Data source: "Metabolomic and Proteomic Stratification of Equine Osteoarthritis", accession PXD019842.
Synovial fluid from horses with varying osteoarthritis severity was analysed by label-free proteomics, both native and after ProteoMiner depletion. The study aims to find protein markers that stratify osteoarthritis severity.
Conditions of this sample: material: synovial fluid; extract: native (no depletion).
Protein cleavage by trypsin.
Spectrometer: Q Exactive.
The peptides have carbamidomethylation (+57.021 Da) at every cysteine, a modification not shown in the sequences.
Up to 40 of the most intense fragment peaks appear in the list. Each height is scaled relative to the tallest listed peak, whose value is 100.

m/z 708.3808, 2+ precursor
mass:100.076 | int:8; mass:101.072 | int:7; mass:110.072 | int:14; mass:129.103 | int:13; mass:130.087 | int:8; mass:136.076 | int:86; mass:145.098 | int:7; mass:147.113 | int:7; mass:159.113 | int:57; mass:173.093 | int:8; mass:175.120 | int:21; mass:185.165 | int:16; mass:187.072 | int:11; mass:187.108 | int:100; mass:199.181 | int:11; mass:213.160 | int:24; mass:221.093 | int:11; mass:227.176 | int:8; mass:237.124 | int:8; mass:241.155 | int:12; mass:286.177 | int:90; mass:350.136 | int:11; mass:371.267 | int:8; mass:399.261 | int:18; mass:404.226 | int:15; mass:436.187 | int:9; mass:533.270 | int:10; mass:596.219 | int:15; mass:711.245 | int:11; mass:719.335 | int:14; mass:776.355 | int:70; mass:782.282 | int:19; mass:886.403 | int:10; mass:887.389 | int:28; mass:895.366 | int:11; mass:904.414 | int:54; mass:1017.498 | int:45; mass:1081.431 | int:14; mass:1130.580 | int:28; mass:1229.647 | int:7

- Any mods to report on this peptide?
  No, none to report.

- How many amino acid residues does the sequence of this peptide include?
  13 residues.

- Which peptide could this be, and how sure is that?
  SVVLLQGGEETQR
Estimated probability: 99%

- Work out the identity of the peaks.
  [(101.072, "immonium Q"), (159.113, "a(2)"), (175.120, "y(1)"), (185.165, "internal-VL-CO"), (187.072, "internal-GE"), (187.108, "b(2)"), (199.181, "internal-LL-CO"), (213.160, "internal-VL"), (227.176, "internal-LL"), (286.177, "b(3)"), (371.267, "a(4)"), (399.261, "b(4)"), (404.226, "y(3)"), (533.270, "y(4)"), (719.335, "y(6)"), (776.355, "y(7)"), (886.403, "y(8)-H2O"), (887.389, "y(8)-NH3"), (904.414, "y(8)"), (1017.498, "y(9)"), (1130.580, "y(10)"), (1229.647, "y(11)")]
Likely interfering peptide: ATYGELADCCEK/2 at m/z 708.80, with y(1) 147.113, b(2) 173.093, y(3) 436.187, y(4) 596.219, y(5) 711.245, y(6) 782.282, y(7) 895.366, y(9) 1081.431